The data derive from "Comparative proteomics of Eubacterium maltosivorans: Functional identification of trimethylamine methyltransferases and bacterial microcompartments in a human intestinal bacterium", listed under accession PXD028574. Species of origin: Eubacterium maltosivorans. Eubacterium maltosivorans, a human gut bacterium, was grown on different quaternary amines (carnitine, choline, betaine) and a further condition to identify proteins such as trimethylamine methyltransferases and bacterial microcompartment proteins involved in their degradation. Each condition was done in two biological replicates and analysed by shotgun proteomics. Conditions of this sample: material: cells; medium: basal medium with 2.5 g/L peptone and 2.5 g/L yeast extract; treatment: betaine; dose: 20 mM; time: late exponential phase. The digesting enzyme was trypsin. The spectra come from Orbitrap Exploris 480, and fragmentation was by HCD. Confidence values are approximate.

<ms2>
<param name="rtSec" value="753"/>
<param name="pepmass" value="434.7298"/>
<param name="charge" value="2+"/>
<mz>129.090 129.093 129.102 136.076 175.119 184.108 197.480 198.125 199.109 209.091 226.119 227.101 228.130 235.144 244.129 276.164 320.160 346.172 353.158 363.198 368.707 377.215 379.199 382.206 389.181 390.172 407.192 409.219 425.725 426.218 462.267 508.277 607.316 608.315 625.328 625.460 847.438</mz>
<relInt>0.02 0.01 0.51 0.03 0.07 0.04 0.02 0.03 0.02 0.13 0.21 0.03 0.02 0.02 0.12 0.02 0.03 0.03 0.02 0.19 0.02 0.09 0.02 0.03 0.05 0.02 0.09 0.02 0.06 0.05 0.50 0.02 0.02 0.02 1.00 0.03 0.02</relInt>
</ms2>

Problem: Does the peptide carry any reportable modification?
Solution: No modifications to list.

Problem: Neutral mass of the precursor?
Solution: 867.445 Da, obtained as 2 × (m/z − 1.00728).

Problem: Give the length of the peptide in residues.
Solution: Residues: 7.

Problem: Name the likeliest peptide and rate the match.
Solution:
  DKYVSTR	99%

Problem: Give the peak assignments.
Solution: [(175.12, "y1"), (276.16, "y2"), (363.20, "y3"), (462.27, "y4"), (625.33, "y5"), (377.22, "y6 2+"), (244.13, "b2"), (407.19, "b3"), (346.17, "y3-NH3"), (607.32, "y5-H2O"), (368.71, "y6-NH3 2+"), (226.12, "b2-H2O"), (227.10, "b2-NH3"), (389.18, "b3-H2O"), (379.20, "a3"), (425.73, "precursor-H2O 2+"), (426.22, "precursor-NH3 2+"), (136.08, "Y immonium")]

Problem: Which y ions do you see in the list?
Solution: y1, y2, y3, y4, y5 and y6.

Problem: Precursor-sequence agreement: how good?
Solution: Compared with the calculated m/z (434.7298), the error amounts to 0.0 ppm.

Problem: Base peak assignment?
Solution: The ion y5 gives the peak at m/z 625.328; it corresponds to the last 5 residues (YVSTR), charge 1+.

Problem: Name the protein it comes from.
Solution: Trimethylamine methyltransferase (CPZ25_013865, A0A4P9C9U6), residues 9 to 15.